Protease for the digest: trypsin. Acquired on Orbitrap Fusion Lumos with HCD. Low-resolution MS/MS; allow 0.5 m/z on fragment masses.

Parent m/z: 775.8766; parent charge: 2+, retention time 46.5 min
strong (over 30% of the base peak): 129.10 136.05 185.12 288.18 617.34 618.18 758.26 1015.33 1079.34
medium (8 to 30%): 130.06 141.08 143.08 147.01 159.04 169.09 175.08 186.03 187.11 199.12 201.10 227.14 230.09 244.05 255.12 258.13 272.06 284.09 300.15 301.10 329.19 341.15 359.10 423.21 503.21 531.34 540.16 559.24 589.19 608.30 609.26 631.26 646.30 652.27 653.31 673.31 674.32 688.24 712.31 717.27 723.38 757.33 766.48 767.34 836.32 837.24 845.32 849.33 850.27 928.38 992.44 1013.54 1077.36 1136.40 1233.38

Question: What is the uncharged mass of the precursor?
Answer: Computed: 1549.739 Da. Method: (m/z − 1.00728) × 2.

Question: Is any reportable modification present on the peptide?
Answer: Reportable modification: yes; oxidation on M7.

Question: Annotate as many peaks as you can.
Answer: 143.08 (b2); 175.08 (y1); 230.09 (b3); 272.06 (y2-NH3); 341.15 (b4-H2O); 359.10 (b4); 423.21 (y7(2+)); 503.21 (y4); 540.16 (y9(2+)); 559.24 (b6); 688.24 (b7-H2O); 717.27 (y6); 845.32 (y7); 992.44 (y8); 1079.34 (y9)

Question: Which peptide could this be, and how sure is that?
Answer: AASELSM[Oxidation]QVDTLNR
Estimated confidence: high, 99%

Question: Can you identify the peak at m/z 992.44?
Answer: The ion y8 accounts for m/z 992.44: the last 8 residues (MQVDTLNR), charge 1+.